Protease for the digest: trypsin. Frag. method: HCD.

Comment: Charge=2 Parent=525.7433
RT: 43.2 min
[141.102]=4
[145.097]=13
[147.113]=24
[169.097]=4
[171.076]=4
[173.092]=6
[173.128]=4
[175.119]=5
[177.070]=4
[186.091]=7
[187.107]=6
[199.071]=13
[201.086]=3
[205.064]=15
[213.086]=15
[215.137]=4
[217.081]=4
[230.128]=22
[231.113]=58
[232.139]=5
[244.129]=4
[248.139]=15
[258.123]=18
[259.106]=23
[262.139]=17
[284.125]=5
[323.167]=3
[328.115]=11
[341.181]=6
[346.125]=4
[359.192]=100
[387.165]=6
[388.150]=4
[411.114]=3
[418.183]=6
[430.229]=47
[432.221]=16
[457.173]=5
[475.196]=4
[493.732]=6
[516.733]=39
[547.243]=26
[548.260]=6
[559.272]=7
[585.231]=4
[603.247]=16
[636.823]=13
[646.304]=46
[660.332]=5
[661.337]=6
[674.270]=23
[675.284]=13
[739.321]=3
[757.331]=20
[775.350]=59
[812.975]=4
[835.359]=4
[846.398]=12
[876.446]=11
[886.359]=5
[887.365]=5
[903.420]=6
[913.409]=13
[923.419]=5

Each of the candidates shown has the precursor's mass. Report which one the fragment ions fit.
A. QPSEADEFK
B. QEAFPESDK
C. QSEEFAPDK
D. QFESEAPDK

Answer: D

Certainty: 0.99
Fragment assignments: 147.113 y1, 262.139 y2, 359.192 y3, 430.229 y4, 559.272 y5, 646.304 y6, 775.350 y7, 244.129 y2-H2O, 341.181 y3-H2O, 757.331 y7-H2O, 258.123 b2-H2O, 259.106 b2-NH3, 387.165 b3-H2O, 388.150 b3-NH3, 886.359 b8-H2O, 248.139 a2, 516.733 prec-H2O++, 141.102 internal-AP-CO, 169.097 internal-AP, 173.092 internal-EA-CO, 199.071 internal-ES-H2O, 201.086 internal-EA, 213.086 internal-PD, 217.081 internal-ES, 284.125 internal-APD, 328.115 internal-ESE-H2O, 346.125 internal-ESE, 887.365 b8-H2O M+1
Apparently also in the isolation window: M[Oxidation]GADIDAEGR, 2+, precursor 525.73. Ions: 175.119 y1, 205.064 b2, 232.139 y2, 432.221 y4, 547.243 y5, 660.332 y6, 846.398 y8, 903.420 y9